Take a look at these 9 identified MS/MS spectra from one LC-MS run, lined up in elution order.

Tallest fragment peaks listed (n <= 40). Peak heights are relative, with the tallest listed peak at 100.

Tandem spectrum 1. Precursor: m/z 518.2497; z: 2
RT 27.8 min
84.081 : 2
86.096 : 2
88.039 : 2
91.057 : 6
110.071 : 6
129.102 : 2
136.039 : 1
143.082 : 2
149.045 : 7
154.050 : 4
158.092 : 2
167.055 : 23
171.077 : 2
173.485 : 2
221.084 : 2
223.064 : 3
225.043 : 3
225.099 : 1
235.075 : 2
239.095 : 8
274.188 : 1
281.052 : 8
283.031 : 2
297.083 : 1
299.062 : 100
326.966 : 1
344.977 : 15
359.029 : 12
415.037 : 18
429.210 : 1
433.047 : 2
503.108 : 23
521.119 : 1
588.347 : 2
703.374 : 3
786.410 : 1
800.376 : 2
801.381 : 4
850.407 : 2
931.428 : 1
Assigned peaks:
274.188: y2
588.347: y5
703.374: y6
850.407: y7
786.410: y7-CH4SO
158.092: a2
88.039: Imm-D
Best hit: NAM(+15.99)DNTVRV, probable, 90%

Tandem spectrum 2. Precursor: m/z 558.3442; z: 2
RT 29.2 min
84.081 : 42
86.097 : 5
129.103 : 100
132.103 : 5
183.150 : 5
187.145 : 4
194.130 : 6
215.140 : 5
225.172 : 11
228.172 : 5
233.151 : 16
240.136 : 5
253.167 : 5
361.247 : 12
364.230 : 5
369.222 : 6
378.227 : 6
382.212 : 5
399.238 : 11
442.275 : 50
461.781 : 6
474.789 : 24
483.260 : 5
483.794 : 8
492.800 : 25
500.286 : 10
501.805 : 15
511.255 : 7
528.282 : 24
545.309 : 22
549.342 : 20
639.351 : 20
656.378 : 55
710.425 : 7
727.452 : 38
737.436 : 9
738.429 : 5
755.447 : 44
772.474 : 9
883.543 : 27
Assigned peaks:
132.103: y1
233.151: y2
361.247: y3
399.238: b3
528.282: b4
656.378: b5
755.447: b6
378.227: b6 2+
883.543: b7
442.275: b7 2+
492.800: b8 2+
215.140: y2-H2O
253.167: b2-NH3
382.212: b3-NH3
511.255: b4-NH3
639.351: b5-NH3
737.436: b6-H2O
369.222: b6-H2O 2+
483.794: b8-H2O 2+
500.286: a4
727.452: a6
549.342: precursor-H2O 2+
228.172: int. KV
84.081: Imm-K-NH3
86.097: Imm-L/I
Best hit: RLEEKVKTL, secure, 99%

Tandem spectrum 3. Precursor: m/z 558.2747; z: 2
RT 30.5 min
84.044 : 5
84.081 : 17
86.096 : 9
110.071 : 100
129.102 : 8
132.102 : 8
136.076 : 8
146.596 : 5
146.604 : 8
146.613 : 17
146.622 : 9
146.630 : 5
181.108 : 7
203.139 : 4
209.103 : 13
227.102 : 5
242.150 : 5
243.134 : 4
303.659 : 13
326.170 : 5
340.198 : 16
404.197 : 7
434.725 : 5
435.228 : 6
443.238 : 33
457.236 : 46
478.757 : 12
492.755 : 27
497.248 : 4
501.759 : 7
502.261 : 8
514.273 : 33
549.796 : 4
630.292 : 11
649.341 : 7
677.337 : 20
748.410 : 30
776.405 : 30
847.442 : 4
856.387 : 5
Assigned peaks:
132.102: y1
404.197: b3
630.292: b5
856.387: b7
242.150: y2-H2O
243.134: y2-NH3
340.198: b3-CH4SO
84.044: Imm-E-H2O
84.081: Imm-K-NH3
86.096: Imm-L/I
Best hit: KQM(+15.99)PEPEQL, probable, 90%

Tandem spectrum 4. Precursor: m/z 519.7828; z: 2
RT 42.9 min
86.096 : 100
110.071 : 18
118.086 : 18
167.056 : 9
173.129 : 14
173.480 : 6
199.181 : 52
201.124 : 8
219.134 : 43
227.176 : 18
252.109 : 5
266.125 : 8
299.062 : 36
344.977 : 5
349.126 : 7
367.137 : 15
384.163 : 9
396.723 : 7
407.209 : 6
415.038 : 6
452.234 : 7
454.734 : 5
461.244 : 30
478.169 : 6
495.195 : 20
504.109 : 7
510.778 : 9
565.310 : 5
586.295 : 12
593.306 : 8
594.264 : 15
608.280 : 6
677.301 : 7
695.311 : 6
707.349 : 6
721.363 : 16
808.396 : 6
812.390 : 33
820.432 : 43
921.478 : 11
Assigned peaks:
118.086: y1
219.134: y2
812.390: y7
227.176: b2
593.306: b5
721.363: b6
820.432: b7
921.478: b8
461.244: b8 2+
201.124: y2-H2O
565.310: y5-H2O
452.234: b8-H2O 2+
199.181: a2
510.778: precursor-H2O 2+
252.109: int. NH
266.125: int. HQ
367.137: int. DNH
495.195: int. DNHQ
86.096: Imm-L/I
110.071: Imm-H
Best hit: LIDNHQVTV, secure, 99%

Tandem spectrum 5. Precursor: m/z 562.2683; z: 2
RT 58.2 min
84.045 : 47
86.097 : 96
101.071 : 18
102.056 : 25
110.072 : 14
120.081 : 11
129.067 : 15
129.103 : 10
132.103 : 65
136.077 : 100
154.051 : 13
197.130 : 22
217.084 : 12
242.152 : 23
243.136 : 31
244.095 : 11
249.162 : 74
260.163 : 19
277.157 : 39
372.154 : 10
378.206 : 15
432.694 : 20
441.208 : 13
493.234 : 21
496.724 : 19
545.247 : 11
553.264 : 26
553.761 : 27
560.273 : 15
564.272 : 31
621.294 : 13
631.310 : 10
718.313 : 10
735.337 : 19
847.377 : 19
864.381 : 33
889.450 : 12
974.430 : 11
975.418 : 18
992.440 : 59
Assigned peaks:
132.103: y1
260.163: y2
560.273: y5
631.310: y6
277.157: b2
378.206: b3
493.234: b4
564.272: b5
621.294: b6
735.337: b7
864.381: b8
992.440: b9
242.152: y2-H2O
243.136: y2-NH3
718.313: b7-NH3
974.430: b9-H2O
975.418: b9-NH3
249.162: a2
553.264: precursor-H2O 2+
553.761: precursor-NH3 2+
129.067: int. AG
217.084: int. TD
244.095: int. NE
372.154: int. NEQ
84.045: Imm-E-H2O
86.097: Imm-L/I
101.071: Imm-Q
102.056: Imm-E
136.077: Imm-Y
Best hit: YLTDAGNEQI, secure, 99%

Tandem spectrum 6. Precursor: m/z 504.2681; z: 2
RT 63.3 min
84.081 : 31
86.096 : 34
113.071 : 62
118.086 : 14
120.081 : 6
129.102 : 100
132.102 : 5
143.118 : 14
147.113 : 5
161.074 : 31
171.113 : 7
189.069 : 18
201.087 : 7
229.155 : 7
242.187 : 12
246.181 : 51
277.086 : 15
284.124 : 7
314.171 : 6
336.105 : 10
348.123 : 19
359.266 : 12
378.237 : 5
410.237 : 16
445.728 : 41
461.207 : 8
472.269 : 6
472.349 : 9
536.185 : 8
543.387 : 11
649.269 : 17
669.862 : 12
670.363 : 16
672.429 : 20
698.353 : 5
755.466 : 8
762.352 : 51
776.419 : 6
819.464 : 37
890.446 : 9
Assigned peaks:
118.086: y1
246.181: y2
359.266: y3
472.349: y4
543.387: y5
672.429: y6
819.464: y7
410.237: y7 2+
189.069: b2
336.105: b3
536.185: b5
649.269: b6
762.352: b7
890.446: b8
445.728: b8 2+
229.155: y2-NH3
755.466: y7-CH4SO
378.237: y7-CH4SO 2+
698.353: b7-CH4SO
161.074: a2
472.269: precursor-CH4SO 2+
201.087: int. EA
242.187: int. LK
277.086: int. M(+15.99)E
314.171: int. EAL
348.123: int. M(+15.99)EA
461.207: int. M(+15.99)EAL
84.081: Imm-K-NH3
86.096: Imm-L/I
Best hit: GMM(+15.99)EALLKV, secure, 99%

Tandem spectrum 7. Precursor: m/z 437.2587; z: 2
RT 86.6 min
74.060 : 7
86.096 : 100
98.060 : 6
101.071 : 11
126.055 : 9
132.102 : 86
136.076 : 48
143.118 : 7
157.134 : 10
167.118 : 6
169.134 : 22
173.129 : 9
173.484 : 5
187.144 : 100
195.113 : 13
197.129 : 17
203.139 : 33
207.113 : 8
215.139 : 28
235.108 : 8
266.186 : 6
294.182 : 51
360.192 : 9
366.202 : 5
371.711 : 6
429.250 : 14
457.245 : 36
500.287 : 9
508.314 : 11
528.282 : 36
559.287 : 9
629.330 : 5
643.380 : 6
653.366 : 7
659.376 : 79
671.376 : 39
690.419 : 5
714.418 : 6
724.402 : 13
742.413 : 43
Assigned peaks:
132.102: y1
203.139: y2
366.202: y3
659.376: y6
215.139: b2
508.314: b5
671.376: b6
742.413: b7
197.129: b2-H2O
294.182: b3-H2O
653.366: b6-H2O
724.402: b7-H2O
74.060: a1
187.144: a2
643.380: a6
714.418: a7
167.118: int. PP-CO
195.113: int. PP
207.113: int. YA-CO
235.108: int. YA
360.192: int. PVY
457.245: int. PPVY
528.282: int. PPVYA
86.096: Imm-L/I
136.076: Imm-Y
Best hit: TLPPVYAL, probable, 90%

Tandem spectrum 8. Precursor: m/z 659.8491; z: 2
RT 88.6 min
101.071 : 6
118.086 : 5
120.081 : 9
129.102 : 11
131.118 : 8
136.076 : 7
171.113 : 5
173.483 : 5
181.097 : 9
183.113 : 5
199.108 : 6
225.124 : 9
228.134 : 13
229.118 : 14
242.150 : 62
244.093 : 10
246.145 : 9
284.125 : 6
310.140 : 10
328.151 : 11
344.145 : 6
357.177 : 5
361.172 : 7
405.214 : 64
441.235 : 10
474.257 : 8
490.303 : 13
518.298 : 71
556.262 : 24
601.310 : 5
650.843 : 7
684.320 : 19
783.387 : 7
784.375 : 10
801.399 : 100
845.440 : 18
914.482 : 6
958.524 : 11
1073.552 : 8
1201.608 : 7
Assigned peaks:
118.086: y1
246.145: y2
361.172: y3
474.257: y4
801.399: y7
914.482: y8
242.150: b2
405.214: b3
518.298: b4
845.440: b7
958.524: b8
1073.552: b9
1201.608: b10
228.134: y2-H2O
229.118: y2-NH3
344.145: y3-NH3
783.387: y7-H2O
784.375: y7-NH3
225.124: b2-NH3
490.303: a4
650.843: precursor-H2O 2+
171.113: int. PT-CO
181.097: int. PT-H2O
199.108: int. PT
244.093: int. DQ
310.140: int. PTE-H2O
328.151: int. PTE
357.177: int. LDQ
441.235: int. IPTE
556.262: int. PTELD
684.320: int. PTELDQ
101.071: Imm-Q
136.076: Imm-Y
Best hit: IQYIPTELDQV, secure, 99%

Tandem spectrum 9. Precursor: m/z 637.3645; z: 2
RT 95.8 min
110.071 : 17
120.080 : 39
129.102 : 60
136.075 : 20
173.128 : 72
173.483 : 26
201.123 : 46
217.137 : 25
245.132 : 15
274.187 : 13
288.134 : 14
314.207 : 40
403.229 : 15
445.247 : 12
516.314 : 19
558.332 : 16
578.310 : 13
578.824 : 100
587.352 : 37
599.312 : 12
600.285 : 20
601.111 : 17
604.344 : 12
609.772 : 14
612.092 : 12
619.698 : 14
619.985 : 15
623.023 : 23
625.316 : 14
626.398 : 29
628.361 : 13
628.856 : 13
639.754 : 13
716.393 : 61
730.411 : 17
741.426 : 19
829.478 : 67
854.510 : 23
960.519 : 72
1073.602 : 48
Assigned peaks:
274.187: y2
403.229: y3
516.314: y4
587.352: y5
716.393: y6
829.478: y7
960.519: y8
1073.602: y9
201.123: b2
314.207: b3
445.247: b4
558.332: b5
578.824: b10 2+
173.128: a2
628.361: precursor-H2O 2+
628.856: precursor-NH3 2+
217.137: int. IM-CO
245.132: int. IM
Best hit: SIIMLEALERV, secure, 99%

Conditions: Sample from Homo sapiens. Recorded for this sample: run type: fraction series; strain: SK-N-MC expressing HLA-A*02:01; material: cells; health: Ewing sarcoma; treatment: interferon gamma; dose: 100 IU/mL; time: 24 h; extract: HLA class I peptides (bb7.2 immunoprecipitation); fraction: 4. Peptides analyzed as is, no protease digest. Which instrument and fragmentation? Orbitrap Fusion and HCD.